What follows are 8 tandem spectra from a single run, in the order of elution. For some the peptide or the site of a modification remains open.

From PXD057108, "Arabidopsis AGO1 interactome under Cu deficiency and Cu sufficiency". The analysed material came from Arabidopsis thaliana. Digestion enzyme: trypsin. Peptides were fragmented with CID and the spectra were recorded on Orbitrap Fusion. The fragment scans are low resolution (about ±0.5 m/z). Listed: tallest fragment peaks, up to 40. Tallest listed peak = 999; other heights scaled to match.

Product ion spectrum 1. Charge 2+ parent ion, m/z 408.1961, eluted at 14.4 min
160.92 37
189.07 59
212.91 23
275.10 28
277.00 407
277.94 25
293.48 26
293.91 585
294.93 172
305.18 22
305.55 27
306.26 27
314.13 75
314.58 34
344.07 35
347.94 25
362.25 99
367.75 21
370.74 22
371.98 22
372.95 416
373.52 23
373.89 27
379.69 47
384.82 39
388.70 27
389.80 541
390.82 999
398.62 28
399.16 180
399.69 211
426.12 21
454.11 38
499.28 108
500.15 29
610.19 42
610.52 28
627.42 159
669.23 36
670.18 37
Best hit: GMQHSQK
How sure: 0.99
Modified residues: none
Bond coverage: 5 of 6
Peaks accounted for: precursor-H2O++ at 399.16; y5 at 627.42; y4 at 499.28; y3 at 362.25; b2 at 189.07; b4 at 454.11; a2 at 160.92; b6 at 669.23; y4 M+1 at 500.15; y2 at 275.10

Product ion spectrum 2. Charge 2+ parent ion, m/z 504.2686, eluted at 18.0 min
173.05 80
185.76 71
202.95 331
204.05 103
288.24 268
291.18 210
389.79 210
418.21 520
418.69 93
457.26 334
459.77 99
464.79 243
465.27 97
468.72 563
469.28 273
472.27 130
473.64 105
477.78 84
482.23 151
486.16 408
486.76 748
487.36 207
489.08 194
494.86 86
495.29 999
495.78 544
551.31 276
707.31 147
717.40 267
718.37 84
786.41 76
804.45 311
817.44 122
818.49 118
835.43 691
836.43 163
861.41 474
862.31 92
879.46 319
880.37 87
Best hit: ATGARPYSGK
How sure: 0.99
Modified residues: none
Bond coverage: 8 of 9
Peaks accounted for: precursor-H2O++ at 495.29; y8 at 835.43; y9++ at 468.72; y8++ at 418.21; b9 at 861.41; b5 at 457.26; b8 at 804.45; y5 at 551.31; b7 at 717.40; y3 at 291.18; y7++ at 389.79; y8 M+1 at 836.43; y6 at 707.31; y8-H2O at 817.44; y9-H2O++ at 459.77; b9 M+1 at 862.31; b7 M+1 at 718.37; b2 at 173.05; b8-H2O at 786.41

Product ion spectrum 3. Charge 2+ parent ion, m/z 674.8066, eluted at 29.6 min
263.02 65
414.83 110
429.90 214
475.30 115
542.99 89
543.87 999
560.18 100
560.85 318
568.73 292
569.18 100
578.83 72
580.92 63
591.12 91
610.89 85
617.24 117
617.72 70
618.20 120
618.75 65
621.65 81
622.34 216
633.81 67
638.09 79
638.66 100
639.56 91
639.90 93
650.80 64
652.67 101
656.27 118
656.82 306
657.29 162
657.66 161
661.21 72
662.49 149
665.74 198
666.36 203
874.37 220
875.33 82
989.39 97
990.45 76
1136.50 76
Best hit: LVM[Oxidation]DPGEASEER
How sure: 0.90
Modified residues: oxidation on M3
Bond coverage: 5 of 11
Peaks accounted for: y10++ at 568.73; y8 at 874.37; precursor-H2O++ at 665.74; y11++ at 618.20; b4 at 475.30; y9 at 989.39; y5 at 591.12; y8 M+1 at 875.33; y10 at 1136.50; y9 M+1 at 990.45

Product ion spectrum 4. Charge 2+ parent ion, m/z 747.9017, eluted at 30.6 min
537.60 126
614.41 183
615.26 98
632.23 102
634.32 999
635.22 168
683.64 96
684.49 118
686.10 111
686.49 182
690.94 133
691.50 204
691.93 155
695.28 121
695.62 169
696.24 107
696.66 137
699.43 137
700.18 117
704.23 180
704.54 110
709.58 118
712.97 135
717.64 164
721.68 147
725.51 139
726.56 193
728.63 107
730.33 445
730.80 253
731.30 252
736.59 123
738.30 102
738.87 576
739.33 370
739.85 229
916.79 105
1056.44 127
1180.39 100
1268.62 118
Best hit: VKSTSKDAQDLFR
How sure: 0.60
Lower-ranked matches: other, 0.40
Peaks accounted for: y11++ at 634.32; precursor-H2O++ at 738.87; b6-NH3 at 614.41; b6-NH3 M+1 at 615.26

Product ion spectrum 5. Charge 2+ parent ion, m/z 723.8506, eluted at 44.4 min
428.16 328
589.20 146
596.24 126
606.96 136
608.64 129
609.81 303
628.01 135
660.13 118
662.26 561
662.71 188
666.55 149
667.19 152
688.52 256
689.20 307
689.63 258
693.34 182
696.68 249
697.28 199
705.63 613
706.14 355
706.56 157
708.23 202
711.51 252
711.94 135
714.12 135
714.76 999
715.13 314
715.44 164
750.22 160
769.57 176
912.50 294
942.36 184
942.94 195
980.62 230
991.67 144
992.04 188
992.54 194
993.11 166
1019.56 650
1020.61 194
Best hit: [Gln->pyro-Glu]-QTNTPATSTINMGK
How sure: 0.60
Lower-ranked matches: other, 0.40
Peaks accounted for: precursor-H2O++ at 714.76; y10 at 1019.56; b4 at 428.16; b7 at 697.28; y10 M+1 at 1020.61; y7 at 750.22; b6 at 596.24

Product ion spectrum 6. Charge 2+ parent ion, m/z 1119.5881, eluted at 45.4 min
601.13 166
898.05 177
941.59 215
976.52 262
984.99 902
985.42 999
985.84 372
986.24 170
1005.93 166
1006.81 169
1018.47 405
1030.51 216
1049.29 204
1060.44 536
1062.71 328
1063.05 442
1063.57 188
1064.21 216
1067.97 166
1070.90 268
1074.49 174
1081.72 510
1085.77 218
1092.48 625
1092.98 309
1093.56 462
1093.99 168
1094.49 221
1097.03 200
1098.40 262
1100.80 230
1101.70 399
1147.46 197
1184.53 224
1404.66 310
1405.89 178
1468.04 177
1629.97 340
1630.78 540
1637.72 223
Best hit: VGIPNQPQPSQPPSPIPANGSR
How sure: 0.90
Modified residues: none
Bond coverage: 6 of 21
Peaks accounted for: y19++ at 985.42; y11 at 1092.48; b10 at 1018.47; y16 at 1629.97; y14 at 1404.66; b16 at 1637.72; y11-H2O at 1074.49; y6 at 601.13

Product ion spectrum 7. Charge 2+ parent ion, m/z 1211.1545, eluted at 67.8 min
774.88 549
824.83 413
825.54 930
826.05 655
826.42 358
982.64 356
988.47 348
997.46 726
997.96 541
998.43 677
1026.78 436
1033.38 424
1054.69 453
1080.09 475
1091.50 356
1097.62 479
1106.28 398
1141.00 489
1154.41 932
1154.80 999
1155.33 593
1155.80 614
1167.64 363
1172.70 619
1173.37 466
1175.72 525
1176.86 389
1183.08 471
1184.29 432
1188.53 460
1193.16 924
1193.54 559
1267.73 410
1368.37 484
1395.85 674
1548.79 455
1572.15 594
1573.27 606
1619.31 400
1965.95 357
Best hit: QVSLPTATLDGPSPPVGALSSALSR
How sure: 0.60
Lower-ranked matches: other, 0.40
Peaks accounted for: y12 at 1154.80; y15 at 1395.85; y23++ at 1097.62; b10 at 1026.78; b13 at 1267.73

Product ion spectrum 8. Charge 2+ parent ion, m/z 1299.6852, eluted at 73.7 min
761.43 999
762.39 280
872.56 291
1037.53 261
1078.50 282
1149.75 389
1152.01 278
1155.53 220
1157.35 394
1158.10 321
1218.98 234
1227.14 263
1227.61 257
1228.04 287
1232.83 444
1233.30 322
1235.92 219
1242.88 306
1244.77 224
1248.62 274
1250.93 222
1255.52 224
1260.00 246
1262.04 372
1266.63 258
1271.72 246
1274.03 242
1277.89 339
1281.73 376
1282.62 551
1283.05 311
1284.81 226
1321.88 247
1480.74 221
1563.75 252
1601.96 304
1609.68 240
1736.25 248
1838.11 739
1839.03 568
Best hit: NVGHEISENDLLQLFQPFGVITK
How sure: 0.60
Lower-ranked matches: other, 0.40
Peaks accounted for: y7 at 761.43; b16 at 1838.11; b16 M+1 at 1839.03; y10 at 1149.75; y11 at 1277.89; y22++ at 1242.88; y8-NH3 at 872.56; b10-NH3 at 1078.50; y7 M+1 at 762.39; b12 at 1321.88